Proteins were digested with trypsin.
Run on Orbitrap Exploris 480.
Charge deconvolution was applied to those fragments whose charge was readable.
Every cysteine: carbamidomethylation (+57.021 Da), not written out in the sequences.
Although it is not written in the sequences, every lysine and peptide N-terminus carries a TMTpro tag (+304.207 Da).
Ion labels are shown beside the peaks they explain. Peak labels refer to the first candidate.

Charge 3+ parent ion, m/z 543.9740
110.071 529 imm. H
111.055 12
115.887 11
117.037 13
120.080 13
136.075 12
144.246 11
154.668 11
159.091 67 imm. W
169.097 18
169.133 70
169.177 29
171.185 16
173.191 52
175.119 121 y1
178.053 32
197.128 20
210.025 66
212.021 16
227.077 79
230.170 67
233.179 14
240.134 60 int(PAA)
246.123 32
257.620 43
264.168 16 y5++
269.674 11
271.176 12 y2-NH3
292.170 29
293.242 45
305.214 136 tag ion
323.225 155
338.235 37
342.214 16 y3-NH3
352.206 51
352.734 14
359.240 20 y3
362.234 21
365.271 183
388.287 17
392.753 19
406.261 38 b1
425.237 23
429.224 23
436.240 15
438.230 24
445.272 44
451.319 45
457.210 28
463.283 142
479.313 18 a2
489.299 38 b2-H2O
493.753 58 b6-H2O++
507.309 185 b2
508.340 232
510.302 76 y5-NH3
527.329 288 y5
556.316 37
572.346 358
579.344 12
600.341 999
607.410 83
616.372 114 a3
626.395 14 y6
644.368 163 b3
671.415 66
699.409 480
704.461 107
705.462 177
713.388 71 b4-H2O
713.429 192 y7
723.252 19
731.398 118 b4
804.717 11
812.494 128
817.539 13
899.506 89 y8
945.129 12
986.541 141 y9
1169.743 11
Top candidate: TTHSWSVPAALR, 0.99
PTMs: only the fixed ones | Molecular formula: C67[13C]7H117N19[15N]2O20 | Calculated monoisotopic mass: 1628.8959 Da | Precursor mass error: +2.6 ppm | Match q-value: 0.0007 | Measured neutral mass: 1628.900 Da